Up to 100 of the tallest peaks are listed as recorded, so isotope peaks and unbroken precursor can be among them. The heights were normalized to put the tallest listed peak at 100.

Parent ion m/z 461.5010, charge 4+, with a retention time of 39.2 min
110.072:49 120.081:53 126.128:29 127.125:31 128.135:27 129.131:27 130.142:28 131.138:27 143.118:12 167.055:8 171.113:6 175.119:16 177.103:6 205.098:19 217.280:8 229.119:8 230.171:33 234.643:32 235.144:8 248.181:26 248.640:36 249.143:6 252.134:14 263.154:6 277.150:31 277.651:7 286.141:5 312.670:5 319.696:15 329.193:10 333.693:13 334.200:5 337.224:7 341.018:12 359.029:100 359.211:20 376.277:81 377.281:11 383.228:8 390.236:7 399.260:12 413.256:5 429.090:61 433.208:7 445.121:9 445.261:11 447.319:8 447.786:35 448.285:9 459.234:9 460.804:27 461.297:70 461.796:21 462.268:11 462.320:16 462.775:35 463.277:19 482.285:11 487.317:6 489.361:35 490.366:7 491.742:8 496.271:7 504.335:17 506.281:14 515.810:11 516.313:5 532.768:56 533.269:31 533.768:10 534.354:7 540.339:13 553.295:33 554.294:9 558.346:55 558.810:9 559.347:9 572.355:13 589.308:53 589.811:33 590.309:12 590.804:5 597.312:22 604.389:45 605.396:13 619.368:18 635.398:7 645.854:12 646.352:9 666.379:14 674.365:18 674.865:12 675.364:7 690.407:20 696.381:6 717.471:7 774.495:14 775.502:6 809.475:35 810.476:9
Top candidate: [TMT6plex]-EHGLIFMETSAK[TMT6plex] + a sodium ion in place of a proton (+21.982 Da) (site open) (0.90)
Measured neutral mass: 1841.975 Da
Explained peaks: imm. H at 110.07 | imm. F at 120.08 | tag reporter at 126.13 | tag reporter at 127.13 | tag reporter at 128.14 | tag reporter at 129.13 | tag reporter at 130.14 | tag reporter at 131.14 | tag ion at 230.17 | b2^2 at 248.64 | b2^2+i at 249.14 | b3^2 at 277.15 | b3^2+i at 277.65 | b4^2 at 333.69 | b1 at 359.21 | y1 at 376.28 | y1+i at 377.28 | b5^2 at 390.24 | y2 at 447.32 | y6^2 at 459.23 | b2 at 496.27 | y7^2 at 532.77 | y7^2+i at 533.27 | y7^2+2i at 533.77 | y3 at 534.35 | b3 at 553.30 | b3+i at 554.29 | y8^2 at 589.31 | y8^2+i at 589.81 | y8^2+2i at 590.31 | y4 at 635.40 | y9^2 at 645.85 | y9^2+i at 646.35 | b4 at 666.38 | y10^2 at 674.37 | y10^2+i at 674.87 | y10^2+2i at 675.36

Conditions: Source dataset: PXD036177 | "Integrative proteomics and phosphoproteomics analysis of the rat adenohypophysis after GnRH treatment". Species sampled: Rattus norvegicus. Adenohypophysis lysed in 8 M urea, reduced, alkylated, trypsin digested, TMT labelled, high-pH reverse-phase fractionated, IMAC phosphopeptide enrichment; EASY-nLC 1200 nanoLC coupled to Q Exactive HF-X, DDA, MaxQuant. The sample: material: adenohypophysis; multiplexed conditions: negative control and GnRH (gonadorelin) treated. The peptides come from proteins digested with trypsin. Peptide fragmentation: HCD.